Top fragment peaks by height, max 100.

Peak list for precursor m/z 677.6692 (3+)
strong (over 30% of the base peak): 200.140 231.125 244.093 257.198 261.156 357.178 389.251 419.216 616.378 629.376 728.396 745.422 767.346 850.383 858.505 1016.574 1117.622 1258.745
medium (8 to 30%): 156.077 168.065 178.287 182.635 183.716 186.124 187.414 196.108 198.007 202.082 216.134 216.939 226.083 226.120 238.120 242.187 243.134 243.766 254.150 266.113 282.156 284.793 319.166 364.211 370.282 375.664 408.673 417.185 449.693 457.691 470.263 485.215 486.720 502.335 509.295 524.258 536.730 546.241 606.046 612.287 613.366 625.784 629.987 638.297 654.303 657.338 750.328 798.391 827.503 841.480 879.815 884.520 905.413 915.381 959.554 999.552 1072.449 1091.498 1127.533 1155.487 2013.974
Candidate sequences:
1. NGKHSNEM(+15.99)TGTIENIKKN, probability 0.99
Mods: oxidation on M8; Formula: C82H139N27O31S; Theoretical neutral mass: 2029.9851 Da; Precursor error: +0.3 ppm; Bond coverage: 12 of 17; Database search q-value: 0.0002; From protein: Uncharacterized protein C44B7.5 (C44B7.5, Q18594); Protein positions: 117-134; Species: Caenorhabditis elegans; Neutral mass: 2029.986 Da; Termini: one end was not made by the enzyme; Stretches of unproven order: N1-S5, K17-N18
Interpreted peaks:
y2: 261.156
y6: 745.422
y3: 389.251
int(KK): 257.198
int(NE): 244.093
y5: 616.378
b8-CH4SO: 850.383
y9: 1016.574
b4-H2O: 419.216
y10: 1117.622
y6-NH3: 728.396
int(IEN): 357.178
y7: 858.505
b7: 767.346
b11-H2O: 1155.487
int(IK): 242.187
y8: 959.554
int(GK): 186.124
b5: 524.258
b10: 1072.449
y9-NH3: 999.552
y4: 502.335
y7-NH3: 841.480
int(IKK): 370.282
b6: 638.297
b8++: 457.691
int(SN): 202.082
b10++: 536.730
y6-H2O++: 364.211
b3-H2O: 282.156
b7-NH3++: 375.664
int(IENI): 470.263
int(NE-H2O): 226.083
int(IE): 243.134

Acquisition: The sample under study is from Caenorhabditis elegans. Sample conditions: strain: syp-4::ha(ie29); gfp::cosa-1(meIs8); genotype: HA-tagged SYP-4, GFP-tagged COSA-1; material: meiotic nuclei from germline; time: young adult (48 hours after L1); medium: peptone-enriched nematode growth medium with E. coli OP50; treatment: bait: anti-HA antibody (SYP-4::HA); extract: anti-HA immunoprecipitation, in-gel digestion. Proteins were subjected to digestion with chymotrypsin.